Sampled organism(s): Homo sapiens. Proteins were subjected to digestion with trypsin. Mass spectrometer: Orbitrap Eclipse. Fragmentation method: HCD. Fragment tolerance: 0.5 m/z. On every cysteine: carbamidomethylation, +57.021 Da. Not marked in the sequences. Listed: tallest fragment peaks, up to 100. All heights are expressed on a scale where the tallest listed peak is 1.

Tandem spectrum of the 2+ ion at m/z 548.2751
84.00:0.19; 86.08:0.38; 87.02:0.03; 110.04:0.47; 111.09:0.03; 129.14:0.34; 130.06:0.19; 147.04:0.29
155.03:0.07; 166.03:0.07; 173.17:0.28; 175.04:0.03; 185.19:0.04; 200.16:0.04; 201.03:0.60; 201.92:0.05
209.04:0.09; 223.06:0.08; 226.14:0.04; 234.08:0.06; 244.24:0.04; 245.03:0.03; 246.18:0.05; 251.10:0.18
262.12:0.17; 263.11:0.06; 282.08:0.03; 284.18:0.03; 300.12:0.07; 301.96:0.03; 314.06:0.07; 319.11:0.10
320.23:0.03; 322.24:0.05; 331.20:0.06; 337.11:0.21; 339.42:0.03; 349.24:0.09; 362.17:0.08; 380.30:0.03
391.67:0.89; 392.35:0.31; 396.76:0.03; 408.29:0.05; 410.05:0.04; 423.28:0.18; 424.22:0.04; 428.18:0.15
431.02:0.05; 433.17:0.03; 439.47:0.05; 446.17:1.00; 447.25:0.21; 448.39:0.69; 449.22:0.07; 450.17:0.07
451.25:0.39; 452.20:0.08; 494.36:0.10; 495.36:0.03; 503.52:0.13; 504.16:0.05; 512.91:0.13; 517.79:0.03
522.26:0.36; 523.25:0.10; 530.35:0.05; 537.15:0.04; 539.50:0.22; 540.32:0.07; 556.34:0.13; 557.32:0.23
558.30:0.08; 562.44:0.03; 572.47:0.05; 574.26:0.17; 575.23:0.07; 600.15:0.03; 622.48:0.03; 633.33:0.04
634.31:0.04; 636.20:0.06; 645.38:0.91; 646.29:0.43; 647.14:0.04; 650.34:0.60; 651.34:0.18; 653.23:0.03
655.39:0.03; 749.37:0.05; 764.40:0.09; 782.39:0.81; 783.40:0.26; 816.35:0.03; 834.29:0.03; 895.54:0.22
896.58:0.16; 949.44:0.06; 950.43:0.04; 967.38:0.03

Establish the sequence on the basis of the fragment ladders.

Precursor: m/z 548.2751; charge: 2+; neutral mass: 1094.536 Da.

The y ladder begins at 19.018 (water plus a proton) and is read from the C-terminus:
y1 147.04: +128.02 = K/Q
y2 262.12: +115.08 = D
y3 349.24: +87.12 = S
y4 446.17: +96.93 = P
y5 574.26: +128.09 = K/Q
y6 645.38: +71.12 = A
y7 782.39: +137.01 = H
y8 895.54: +113.15 = L/I
Step from the last y ion to MH+: 200.00 = a gap that may be A + E, or L/I + S, or T + V (this step gives no order)

Beginning at a proton (1.007), read the b ions from the N-terminus:
b2 201.03: +200.02 = a gap that may be A + E, or L/I + S, or T + V (this step gives no order)
b4 451.25: +250.22 = a gap that may be H + L/I, or S + Y (this step gives no order)
b5 522.26: +71.01 = A
b6 650.34: +128.08 = K/Q
b 949.44: +299.10 = a gap that may be L/I + W (this step gives no order)
From the last b ion up to MH+ less water: 128.09 = K/Q

Putting the steps together: {200.02}LHA(K/Q)PSD(K/Q). This is not a full sequence. Mass does not tell L from I, so L stands for either.

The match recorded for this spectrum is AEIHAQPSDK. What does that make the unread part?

AE weighs 200.080, for the gap of 200.02.
Calculated mass 1094.536 Da; observed 1094.536 Da.

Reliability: almost certain, 99%
Fragment ions: 446.17 [y4], 645.38 [y6], 391.67 [y7++], 782.39 [y7], 448.39 [y8++], 650.34 [b6], 201.03 [b2], 110.04 [immonium H], 646.29 [y6 isotope], 451.25 [b4], 86.08 [immonium L/I], 522.26 [b5], 129.14 [y1-H2O], 147.04 [y1], 173.17 [a2], 783.40 [y7 isotope], 557.32 [y5-NH3], 539.50 [prec-H2O++], 895.54 [y8], 447.25 [y4 isotope], 651.34 [b6 isotope], 423.28 [a4], 262.12 [y2], 574.26 [y5], 428.18 [y4-H2O], 556.34 [y5-H2O], 512.91 [y9++], 523.25 [b5 isotope], 764.40 [y7-H2O], 349.24 [y3], 452.20 [b4 isotope], 558.30 [y5-NH3 isotope], 575.23 [y5 isotope], 331.20 [y3-H2O], 949.44 [b9], 633.33 [b6-NH3], 950.43 [b9 isotope], 433.17 [b4-H2O], 816.35 [b8-H2O]